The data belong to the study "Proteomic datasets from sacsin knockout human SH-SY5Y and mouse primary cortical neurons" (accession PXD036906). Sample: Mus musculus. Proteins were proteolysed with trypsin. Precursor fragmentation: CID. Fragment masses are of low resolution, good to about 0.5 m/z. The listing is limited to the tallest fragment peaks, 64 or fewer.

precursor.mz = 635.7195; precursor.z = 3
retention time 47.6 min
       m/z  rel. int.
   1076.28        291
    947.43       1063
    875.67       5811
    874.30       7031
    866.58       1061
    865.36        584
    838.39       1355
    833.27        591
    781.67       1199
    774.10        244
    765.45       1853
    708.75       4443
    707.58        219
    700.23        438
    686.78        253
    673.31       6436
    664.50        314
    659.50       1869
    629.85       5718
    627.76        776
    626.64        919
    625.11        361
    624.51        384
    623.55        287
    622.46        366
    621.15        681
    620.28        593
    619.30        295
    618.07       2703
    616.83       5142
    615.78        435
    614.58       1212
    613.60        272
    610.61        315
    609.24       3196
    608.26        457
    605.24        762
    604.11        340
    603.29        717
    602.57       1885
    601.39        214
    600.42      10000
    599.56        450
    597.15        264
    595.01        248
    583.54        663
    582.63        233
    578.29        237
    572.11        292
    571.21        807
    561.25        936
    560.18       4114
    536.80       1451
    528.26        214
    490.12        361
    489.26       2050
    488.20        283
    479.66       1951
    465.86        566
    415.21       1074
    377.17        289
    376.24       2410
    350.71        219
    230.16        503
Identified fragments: y(1) at 376.24; y(1) isotope at 377.17; b(3)(2+) at 415.21; b(4)(2+) at 479.66; y(2) at 489.26; y(2) isotope at 490.12; b(5)(2+) at 536.80; y(3) at 560.18; y(3) isotope at 561.25; y(8)(2+) at 603.29; b(6)(2+) at 616.83; precursor-18(3+) at 629.85; y(4) or b(7)(2+) at 673.31; b(8)(2+) at 708.75; b(9)(2+) at 765.45; y(9)(2+) at 781.67; y(5) at 833.27; y(6) at 947.43
Ranked matches:
- [TMT6plex]-LK[TMT6plex]EENC[Carbamidomethyl]IALK[TMT6plex] | 99%
Mass error: -0.4 ppm
Cleavages seen: 9 of 9
Protein: Golgb1 protein (Golgb1, B2RWW2)
Residues: 2216-2225
Precursor neutral mass: 1904.137 Da
Residues whose order the peaks leave open: none